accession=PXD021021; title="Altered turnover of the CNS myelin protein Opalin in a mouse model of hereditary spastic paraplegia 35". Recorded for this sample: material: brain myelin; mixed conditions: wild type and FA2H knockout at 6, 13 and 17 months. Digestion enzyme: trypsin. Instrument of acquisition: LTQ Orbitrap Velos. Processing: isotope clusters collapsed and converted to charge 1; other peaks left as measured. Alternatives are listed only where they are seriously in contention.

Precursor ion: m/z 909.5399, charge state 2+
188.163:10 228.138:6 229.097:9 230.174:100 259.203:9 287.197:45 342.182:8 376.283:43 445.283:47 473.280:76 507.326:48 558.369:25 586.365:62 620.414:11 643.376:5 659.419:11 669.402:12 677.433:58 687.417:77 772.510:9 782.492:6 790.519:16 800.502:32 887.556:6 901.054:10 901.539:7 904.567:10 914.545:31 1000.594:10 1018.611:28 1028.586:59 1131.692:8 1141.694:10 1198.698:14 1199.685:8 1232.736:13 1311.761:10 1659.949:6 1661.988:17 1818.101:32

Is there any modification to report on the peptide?
Yes, it bears a TMT 6/10/11-plex tag on the N-terminus and a TMT 6/10/11-plex tag on K12.

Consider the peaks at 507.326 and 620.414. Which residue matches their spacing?
The two peaks differ by 113.088; this matches leucine or isoleucine (L/I), residue mass 113.084.

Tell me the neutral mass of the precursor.
The calculation (m/z − 1.00728) × 2 returns 1817.065 Da.

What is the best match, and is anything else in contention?
[TMT6plex]-GWLTINNIGIMK[TMT6plex]
Probability: 99%

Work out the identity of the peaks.
230.174 = whole tag | 687.417 = b4 | 473.280 = b2 | 586.365 = b3 | 1028.586 = b7 | 677.433 = y4 | 507.326 = y2 | 445.283 = a2 | 287.197 = b1 | 376.283 = y1 | 800.502 = b5 | 1818.101 = p | 914.545 = b6 | 1018.611 = y7 | 558.369 = a3 | 790.519 = y5 | 1198.698 = b9 | 1232.736 = y9 | 669.402 = b4-H2O | 620.414 = y3 | 659.419 = y4-H2O | 1000.594 = a7 | 904.567 = y6 | 229.097 = internal-NN | 772.510 = a5 | 259.203 = a1 | 1131.692 = y8 | 342.182 = internal-INN | 782.492 = b5-H2O | 228.138 = internal-IN

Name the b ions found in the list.
b1, b2, b3, b4, b5, b6, b7 and b9.